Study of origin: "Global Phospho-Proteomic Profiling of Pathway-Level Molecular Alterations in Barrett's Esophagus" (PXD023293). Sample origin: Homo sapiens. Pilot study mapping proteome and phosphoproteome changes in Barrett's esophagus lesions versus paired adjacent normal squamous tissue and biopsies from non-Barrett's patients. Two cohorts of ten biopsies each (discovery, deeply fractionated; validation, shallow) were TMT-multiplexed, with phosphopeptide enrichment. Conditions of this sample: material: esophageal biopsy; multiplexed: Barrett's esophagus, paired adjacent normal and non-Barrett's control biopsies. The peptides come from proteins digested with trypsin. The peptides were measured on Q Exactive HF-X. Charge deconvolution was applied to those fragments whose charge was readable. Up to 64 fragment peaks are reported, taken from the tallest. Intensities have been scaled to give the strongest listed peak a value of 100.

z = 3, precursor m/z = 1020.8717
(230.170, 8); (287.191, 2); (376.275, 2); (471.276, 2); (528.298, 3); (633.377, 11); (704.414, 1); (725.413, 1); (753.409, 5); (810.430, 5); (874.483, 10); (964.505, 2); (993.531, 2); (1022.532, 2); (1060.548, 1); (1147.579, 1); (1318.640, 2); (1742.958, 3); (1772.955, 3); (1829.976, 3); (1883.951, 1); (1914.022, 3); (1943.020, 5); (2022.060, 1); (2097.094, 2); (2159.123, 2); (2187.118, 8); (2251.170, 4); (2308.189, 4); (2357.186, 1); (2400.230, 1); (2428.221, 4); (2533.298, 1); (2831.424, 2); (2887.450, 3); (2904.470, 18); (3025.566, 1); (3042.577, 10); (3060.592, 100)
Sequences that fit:
#1 [TMT6plex]-GPSGPQGPGGPP[Oxidation]GPK[TMT6plex]GNSGEP[Oxidation]GAP[Oxidation]GSK[TMT6plex] [0.75]
Neutral mass: 3059.593 Da
What each peak is: 376.28 y1; 633.38 y4; 704.41 y5; 874.48 y7; 1060.55 y9; 1147.58 y10; 1318.64 y12; 1772.96 y14; 1829.98 y15; 1943.02 y16; 2097.09 y18; 2251.17 y20; 2308.19 y21; 2533.30 y23; 287.19 b1; 471.28 b3; 528.30 b4; 753.41 b6; 810.43 b7; 964.51 b9; 1742.96 b15; 1914.02 b17; 2187.12 b20; 2357.19 b22; 2428.22 b23; 2022.06 y17-H2O; 725.41 a6; 2159.12 a20; 2400.23 a23; 3060.59 precursor; 230.17 whole tag